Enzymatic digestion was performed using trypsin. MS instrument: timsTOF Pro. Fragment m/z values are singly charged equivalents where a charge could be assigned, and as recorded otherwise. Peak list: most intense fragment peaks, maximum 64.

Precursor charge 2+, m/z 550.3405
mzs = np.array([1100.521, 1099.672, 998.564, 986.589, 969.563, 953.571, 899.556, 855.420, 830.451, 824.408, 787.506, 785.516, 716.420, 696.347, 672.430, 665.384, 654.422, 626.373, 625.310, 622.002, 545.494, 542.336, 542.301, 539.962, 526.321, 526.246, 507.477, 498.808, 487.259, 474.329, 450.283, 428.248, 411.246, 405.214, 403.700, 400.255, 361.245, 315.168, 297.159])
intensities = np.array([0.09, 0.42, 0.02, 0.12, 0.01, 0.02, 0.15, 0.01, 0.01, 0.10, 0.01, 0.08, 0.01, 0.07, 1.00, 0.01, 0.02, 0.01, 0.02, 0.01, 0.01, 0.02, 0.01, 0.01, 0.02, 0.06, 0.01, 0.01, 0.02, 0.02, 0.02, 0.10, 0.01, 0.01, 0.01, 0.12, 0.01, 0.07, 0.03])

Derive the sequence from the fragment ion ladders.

With a charge of 2+, the precursor at m/z 550.3405 amounts to 1098.666 Da as a neutral molecule.

The y ions, taken from the C-terminus, build up from water plus a proton (19.018):
y(n) 361.245: +342.227 = an open gap
y(n) 474.329: +113.084 = L/I
y(n) 672.430: +198.101 = a gap that could be P + T
y(n) 785.516: +113.086 = L/I
y(n) 899.556: +114.040 = N
y(n) 986.589: +87.033 = S
Step from the final y ion to the whole peptide (MH+): 113.08 = L/I

b-ion ladder, read starting at the N-terminus, from a single proton (1.007):
b(n) 315.168: +314.161 = a gap that could be K + W
b(n) 428.248: +113.080 = L/I
b(n) 953.571: +525.323 = an open gap
MH+ - H2O - last b ion: 128.09 = K

Joining the ladders at b 953.571 and y 361.245: 214.13 = a gap that could be L/I + T

These singly charged ions give only part of the sequence: LSNL{198.101}L{214.13}K. L is written for L/I.

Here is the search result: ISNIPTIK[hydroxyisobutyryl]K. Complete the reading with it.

- PT: calculated 198.100, observed 198.101
- K[hydroxyisobutyryl]: calculated 214.132, observed 214.13
Peptide mass: 1098.665 Da (calculated).

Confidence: fairly high
Interpreted peaks: 297.159 b3-H2O, 315.168 b3, 361.245 y2, 400.255 a4, 428.248 b4, 450.283 y7++, 474.329 y3, 526.321 int PTIK[hydroxyisobutyryl], 654.422 y5-H2O, 672.430 y5, 785.516 y6, 899.556 y7, 953.571 b8, 969.563 y8-NH3, 986.589 y8, 1099.672 p